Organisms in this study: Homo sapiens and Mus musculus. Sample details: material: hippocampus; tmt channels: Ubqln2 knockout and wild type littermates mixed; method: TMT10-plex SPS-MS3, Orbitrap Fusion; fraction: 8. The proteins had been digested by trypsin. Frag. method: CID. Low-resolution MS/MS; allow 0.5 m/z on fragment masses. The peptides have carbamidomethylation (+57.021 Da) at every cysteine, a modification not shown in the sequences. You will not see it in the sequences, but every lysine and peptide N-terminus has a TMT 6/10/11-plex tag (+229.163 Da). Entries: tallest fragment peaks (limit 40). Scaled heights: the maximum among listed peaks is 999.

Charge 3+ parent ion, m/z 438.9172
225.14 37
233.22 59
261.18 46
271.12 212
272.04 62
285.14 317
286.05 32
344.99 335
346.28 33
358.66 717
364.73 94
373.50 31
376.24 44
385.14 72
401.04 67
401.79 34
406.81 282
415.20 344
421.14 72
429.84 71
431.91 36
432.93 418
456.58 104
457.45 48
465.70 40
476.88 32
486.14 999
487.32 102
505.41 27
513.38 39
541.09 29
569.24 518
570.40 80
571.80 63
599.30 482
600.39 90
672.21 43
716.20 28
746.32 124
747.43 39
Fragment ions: 385.14 y3; 486.14 y4; 599.30 y5; 746.32 y6; 344.99 b1; 569.24 b3; 285.14 b3 2+; 716.20 b4; 358.66 b4 2+; 415.20 b5 2+; 465.70 b6 2+; 364.73 y6-H2O 2+; 456.58 b6-H2O 2+; 541.09 a3; 432.93 p-H2O 3+; 487.32 y4 isotope; 570.40 b3 isotope; 600.39 y5 isotope; 747.43 y6 isotope
Best match: DSHFLTLPR (99%)
PTMs: only the fixed ones
Theoretical neutral mass: 1313.7295 Da
Error: +0.2 ppm
Bonds covered: 5 of 8
Measured neutral mass: 1313.730 Da
Stretches of unproven order: S2-H3, L7-R9